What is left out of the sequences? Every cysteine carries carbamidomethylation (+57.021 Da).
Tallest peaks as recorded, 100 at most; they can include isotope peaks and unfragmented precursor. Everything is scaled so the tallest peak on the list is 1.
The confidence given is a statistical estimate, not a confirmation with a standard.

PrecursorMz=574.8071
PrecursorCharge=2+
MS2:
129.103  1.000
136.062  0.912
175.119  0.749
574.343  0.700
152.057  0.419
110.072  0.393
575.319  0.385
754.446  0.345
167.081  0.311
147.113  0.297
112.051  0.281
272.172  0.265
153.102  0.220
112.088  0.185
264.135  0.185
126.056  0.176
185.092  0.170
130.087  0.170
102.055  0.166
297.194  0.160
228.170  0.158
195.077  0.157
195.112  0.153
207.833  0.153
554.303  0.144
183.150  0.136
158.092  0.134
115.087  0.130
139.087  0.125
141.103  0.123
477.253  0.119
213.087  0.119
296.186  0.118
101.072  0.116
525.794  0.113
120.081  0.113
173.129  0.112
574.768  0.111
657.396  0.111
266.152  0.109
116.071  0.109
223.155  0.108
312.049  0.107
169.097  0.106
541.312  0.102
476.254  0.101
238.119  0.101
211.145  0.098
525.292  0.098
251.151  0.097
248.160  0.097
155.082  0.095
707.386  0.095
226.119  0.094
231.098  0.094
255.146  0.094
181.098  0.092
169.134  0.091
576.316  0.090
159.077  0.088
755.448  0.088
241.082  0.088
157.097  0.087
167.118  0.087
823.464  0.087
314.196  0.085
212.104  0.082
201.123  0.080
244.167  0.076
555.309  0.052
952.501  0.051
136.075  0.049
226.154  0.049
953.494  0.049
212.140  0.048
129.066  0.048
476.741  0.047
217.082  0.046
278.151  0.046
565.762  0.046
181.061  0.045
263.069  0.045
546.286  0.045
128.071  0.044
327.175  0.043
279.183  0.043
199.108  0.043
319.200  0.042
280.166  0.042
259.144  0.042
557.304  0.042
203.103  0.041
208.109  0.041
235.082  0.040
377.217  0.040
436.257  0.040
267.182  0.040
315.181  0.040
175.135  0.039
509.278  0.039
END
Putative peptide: KVS[Phospho]PPLQATK, 90%
Elemental formula: C48H86N13O17P
Precursor mass error: -0.5 ppm
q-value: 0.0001
Protein: HMG box-containing protein (NCU06874, Q7S3H9)
Position in protein: 55-64
Neutral mass: 1147.600 Da
Annotated peaks:
* 147.113 = y1
* 248.160 = y2
* 319.200 = y3
* 657.396 = y6
* 754.446 = y7
* 228.170 = b2
* 129.103 = y1-18
* 130.087 = y1-17
* 823.464 = y8-98
* 211.145 = b2-17
* 297.194 = b3-98
* 101.072 = imm Q
* 755.448 = y7 iso1

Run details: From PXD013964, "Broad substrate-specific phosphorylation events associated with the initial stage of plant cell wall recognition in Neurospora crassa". The analysed material came from Neurospora crassa. Protein digestion was performed with trypsin. These spectra were measured on Q Exactive.